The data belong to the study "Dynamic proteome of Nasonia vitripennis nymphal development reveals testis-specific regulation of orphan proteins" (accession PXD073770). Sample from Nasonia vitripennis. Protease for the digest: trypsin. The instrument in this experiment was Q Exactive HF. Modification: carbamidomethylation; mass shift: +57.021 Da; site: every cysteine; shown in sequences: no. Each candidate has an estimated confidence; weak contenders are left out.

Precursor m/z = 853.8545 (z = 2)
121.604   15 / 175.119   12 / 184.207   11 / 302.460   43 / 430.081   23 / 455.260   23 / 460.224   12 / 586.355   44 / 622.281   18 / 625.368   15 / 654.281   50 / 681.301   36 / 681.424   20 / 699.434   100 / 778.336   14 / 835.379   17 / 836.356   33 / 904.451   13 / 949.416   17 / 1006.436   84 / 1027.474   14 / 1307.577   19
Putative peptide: GGNGGGPGM(ox)GGGGGGGFNGNR (confidence 90%)
Precursor mass error: -1.8 ppm; Explained intensity: 36%; Residues whose order the peaks leave open: G1-G6, P7-M9, G13-F17, N18-N20
Annotated peaks:
175.119 → y1
460.224 → y4
835.379 → y9
949.416 → y11
1006.436 → y12
1307.577 → y15
654.281 → y15(2+)
622.281 → y15-64(2+)